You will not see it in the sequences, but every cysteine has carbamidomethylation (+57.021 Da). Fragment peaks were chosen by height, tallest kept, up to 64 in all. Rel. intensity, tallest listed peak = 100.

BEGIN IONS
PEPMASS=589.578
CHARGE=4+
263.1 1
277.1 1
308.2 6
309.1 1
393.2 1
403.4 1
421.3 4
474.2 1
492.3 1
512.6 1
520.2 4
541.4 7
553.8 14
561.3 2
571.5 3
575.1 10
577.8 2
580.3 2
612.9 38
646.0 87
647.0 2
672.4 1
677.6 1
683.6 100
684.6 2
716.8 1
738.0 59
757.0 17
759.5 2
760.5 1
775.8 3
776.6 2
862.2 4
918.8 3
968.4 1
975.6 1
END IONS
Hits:
1) SGYLVITSDKGLAGAYSANVLKK (99%)
Modifications: none; Theoretical neutral mass: 2354.2846 Da; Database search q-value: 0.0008; Taxon: Staphylococcus aureus
Peak labels: 308.2 (b_3), 421.3 (b_4), 520.2 (b_5), 541.4 (y_16(3+)), 575.1 (y_17(3+)), 612.9 (y_18(3+)), 646.0 (y_19(3+)), 683.6 (y_20(3+)), 738.0 (y_21(3+)), 757.0 (y_22(3+)), 862.2 (y_17(2+)), 918.8 (y_18(2+))

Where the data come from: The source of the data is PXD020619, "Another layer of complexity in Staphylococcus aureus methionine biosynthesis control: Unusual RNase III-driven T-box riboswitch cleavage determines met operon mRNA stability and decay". The sample is from Staphylococcus aureus subsp. aureus str. Newman. Sample conditions: strain: Newman; material: cells; medium: chemically defined medium without methionine; treatment: methionine addition after methionine deprivation; dose: 10 mM methionine. The proteins underwent trypsin digestion. Expect fragment mass errors of up to 0.5 m/z.